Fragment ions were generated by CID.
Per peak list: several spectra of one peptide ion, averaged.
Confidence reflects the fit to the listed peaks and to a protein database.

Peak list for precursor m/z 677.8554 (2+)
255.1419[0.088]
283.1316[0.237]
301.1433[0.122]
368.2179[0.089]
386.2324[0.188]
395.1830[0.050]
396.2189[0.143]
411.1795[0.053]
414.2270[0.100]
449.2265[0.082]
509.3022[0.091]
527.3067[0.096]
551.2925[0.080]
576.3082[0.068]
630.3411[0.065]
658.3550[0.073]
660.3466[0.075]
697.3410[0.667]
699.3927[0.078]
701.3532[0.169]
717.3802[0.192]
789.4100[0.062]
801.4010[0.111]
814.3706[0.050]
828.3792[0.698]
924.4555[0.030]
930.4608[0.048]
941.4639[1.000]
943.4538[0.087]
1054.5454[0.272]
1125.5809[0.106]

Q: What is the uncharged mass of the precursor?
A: 1353.696 Da [(m/z − 1.00728) × 2].

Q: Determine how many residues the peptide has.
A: The peptide has 13 residues.

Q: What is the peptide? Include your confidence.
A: AGTAILMFTSSQK
Reliability: 99%

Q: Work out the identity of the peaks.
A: 941.4639 -> y8 | 828.3792 -> y7 | 697.3410 -> y6 | 1054.5454 -> y9 | 283.1316 -> b4-H2O | 386.2324 -> a5 | 396.2189 -> b5-H2O | 301.1433 -> b4 | 1125.5809 -> y10 | 414.2270 -> b5 | 527.3067 -> b6 | 509.3022 -> b6-H2O | 449.2265 -> y4 | 658.3550 -> b7

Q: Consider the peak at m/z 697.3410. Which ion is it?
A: The identity of the m/z 697.3410 peak is y6: the last 6 residues (FTSSQK), charge 1+.

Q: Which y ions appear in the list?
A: y4, y6, y7, y8, y9 and y10.

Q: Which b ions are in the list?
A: b4, b5, b6 and b7.

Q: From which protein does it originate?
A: DEAD-box ATP-dependent RNA helicase 3A, chloroplastic (RH3A, A0A1D6GDY8), residues 431 to 443; number of other genes with the same peptide: 1.